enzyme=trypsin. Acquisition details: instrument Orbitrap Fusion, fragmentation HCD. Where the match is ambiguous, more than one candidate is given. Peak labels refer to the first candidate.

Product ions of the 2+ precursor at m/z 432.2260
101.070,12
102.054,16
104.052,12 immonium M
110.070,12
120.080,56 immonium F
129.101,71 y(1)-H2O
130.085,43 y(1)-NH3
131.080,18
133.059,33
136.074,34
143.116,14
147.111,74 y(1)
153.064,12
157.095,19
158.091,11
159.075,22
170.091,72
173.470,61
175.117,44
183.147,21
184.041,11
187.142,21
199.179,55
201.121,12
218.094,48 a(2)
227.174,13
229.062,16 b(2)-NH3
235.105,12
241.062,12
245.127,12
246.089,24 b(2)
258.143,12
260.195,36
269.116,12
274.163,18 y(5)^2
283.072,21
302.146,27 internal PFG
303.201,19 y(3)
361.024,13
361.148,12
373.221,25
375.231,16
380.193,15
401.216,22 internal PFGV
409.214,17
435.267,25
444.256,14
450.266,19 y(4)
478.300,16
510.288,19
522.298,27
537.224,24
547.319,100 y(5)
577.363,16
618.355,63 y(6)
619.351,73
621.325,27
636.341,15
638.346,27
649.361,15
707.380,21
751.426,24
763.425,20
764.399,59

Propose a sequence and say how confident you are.
NMAPFGVK
Assignment confidence: firm
Runners-up: none found

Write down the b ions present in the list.
b2.

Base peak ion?
m/z 547.319 is y(5): the last 5 residues (PFGVK), charge 1+.

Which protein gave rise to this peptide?
Retinol dehydrogenase 7-like protein (ROHU_002977, A0A498NYC4), residues 193 to 200 (other genes whose proteins hold it: 1).

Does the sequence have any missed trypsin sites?
Count: 0.